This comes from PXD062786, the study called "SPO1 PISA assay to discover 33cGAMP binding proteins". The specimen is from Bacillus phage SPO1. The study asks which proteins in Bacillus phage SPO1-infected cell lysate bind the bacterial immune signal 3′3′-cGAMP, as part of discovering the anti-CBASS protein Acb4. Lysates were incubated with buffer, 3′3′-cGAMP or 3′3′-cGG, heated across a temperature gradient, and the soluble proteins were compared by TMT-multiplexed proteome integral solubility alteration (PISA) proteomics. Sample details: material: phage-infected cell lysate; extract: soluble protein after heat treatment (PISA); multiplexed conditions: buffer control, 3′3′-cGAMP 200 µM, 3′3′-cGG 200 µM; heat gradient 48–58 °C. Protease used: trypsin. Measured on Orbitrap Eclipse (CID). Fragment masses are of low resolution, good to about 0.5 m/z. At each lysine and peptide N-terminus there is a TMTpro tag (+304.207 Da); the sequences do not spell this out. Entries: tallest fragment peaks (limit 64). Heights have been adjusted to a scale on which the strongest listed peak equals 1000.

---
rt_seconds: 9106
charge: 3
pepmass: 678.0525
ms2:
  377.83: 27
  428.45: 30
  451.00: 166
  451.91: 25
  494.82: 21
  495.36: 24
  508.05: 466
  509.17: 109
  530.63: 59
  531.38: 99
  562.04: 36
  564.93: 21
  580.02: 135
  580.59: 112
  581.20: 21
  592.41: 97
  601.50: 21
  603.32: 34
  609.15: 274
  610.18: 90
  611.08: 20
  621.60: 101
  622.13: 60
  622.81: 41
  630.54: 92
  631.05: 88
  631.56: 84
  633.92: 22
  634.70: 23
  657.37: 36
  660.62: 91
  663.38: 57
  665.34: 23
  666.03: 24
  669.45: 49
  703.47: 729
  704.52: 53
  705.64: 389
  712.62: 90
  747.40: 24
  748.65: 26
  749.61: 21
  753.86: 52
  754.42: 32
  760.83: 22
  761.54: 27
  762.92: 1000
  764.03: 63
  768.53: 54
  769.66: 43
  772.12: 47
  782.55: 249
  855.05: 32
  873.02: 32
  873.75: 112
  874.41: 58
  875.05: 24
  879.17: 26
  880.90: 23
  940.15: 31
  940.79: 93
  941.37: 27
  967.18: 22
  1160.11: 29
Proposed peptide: EELAIEAVTYTGK
Estimated probability: 99%
PTMs: only the fixed ones
Calculated monoisotopic mass: 2031.1385 Da
Precursor mass error: -1.4 ppm
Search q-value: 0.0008
Order taken from the database: E1-A4, I5-A7
Fragment matches: y1 at 451.00, y1 13C at 451.91, y2 at 508.05, y2 13C at 509.17, b7(2+) at 530.63, b8(2+) at 580.02, y3 at 609.15, y3 13C at 610.18, b9-H2O(2+) at 621.60, b9(2+) at 630.54, b10-H2O(2+) at 703.47, b10(2+) at 712.62, b4 at 747.40, b11(2+) at 762.92, y4 at 772.12